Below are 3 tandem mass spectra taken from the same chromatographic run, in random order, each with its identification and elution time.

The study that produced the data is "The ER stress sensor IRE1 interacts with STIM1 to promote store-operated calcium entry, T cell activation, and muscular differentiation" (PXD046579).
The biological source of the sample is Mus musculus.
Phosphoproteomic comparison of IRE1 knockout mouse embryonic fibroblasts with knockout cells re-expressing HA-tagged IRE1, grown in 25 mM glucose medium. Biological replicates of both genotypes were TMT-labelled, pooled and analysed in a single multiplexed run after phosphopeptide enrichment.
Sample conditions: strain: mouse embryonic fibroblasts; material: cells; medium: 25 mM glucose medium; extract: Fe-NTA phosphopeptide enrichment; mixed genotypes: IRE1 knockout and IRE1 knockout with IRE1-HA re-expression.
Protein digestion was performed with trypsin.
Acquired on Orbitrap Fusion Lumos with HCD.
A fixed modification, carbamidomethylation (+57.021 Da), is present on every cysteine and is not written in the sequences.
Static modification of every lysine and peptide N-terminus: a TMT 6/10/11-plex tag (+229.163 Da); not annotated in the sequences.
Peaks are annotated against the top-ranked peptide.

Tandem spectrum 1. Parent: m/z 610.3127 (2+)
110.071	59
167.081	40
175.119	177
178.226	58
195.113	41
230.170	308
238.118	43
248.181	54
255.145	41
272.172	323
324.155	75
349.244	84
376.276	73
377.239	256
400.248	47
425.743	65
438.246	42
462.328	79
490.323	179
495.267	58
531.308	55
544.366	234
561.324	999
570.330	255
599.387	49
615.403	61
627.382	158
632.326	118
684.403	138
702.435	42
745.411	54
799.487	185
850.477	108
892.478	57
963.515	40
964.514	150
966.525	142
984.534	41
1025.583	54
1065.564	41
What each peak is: y1 +R (175.119); y2 +P (272.172); b1 +F (377.239); b2 +I (490.323); b3 +H (627.382); b4 +G (684.403); y2-NH3 (255.145); y4-H3PO4 (438.246); y5-H3PO4 (495.267); y6-H3PO4 (632.326); y7-H3PO4 (745.411); b6-H3PO4 (850.477); b6-H3PO4(2+) (425.743); a1 (349.244); a2 (462.328); a3 (599.387); precursor-H3PO4(2+) (561.324); imm. H (110.071); whole tag (230.170)
Putative IDs:
  FIHGPS[Phospho]PR [99%]
Eluted at 89.8 min

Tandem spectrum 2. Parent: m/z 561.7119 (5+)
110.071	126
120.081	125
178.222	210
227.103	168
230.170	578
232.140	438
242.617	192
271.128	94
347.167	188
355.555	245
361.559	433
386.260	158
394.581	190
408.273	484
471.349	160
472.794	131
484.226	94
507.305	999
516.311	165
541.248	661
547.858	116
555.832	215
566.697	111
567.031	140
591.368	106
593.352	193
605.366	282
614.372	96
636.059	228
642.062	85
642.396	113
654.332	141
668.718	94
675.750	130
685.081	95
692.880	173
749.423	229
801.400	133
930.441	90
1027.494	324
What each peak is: y2 +GR (232.140); y3 +D (347.167); y4 +H (484.226); y4(2+) (242.617); y5 +G (541.248); y5(2+) (271.128); y6 +I (654.332); y7 +F (801.400); y8 +E (930.441); y9 +P (1027.494); y10(2+) +K (692.880); y11(2+) +L (749.423); b3(2+) +KLD (408.273); b4(2+) +E (472.794); b9(3+) (593.352); b11(3+) +PE (668.718); b5-H3PO4(2+) (507.305); b6-H3PO4(2+) (555.832); b7-H3PO4(2+) (605.366); int. PE (227.103); int. LK (471.349); imm. H (110.071); imm. F (120.081); whole tag (230.170)
Putative IDs:
  KLDES[Phospho]PVLKPEFIGHDGR [99%]
Eluted at 139.4 min

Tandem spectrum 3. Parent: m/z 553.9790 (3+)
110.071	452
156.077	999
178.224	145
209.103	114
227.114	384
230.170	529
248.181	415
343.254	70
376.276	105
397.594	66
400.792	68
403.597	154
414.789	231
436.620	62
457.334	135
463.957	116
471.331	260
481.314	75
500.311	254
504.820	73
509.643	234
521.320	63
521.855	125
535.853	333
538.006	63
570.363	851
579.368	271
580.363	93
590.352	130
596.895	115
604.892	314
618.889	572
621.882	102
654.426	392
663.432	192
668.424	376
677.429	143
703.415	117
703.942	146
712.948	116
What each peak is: y1 +H (156.077); y2 +A (227.114); b1 +L (343.254); b3(2+) +QK (414.789); b4(2+) +L (471.331); b5(2+) +E (535.853); y2-H2O (209.103); b6-H3PO4(2+) (570.363); b7-H3PO4(2+) (618.889); b8-H3PO4(2+) (668.424); b9-H3PO4(2+) (703.942); precursor-H3PO4(3+) (521.320); imm. H (110.071); whole tag (230.170)
Putative IDs:
  LQKLES[Phospho]PVAH [99%]
Eluted at 121.5 min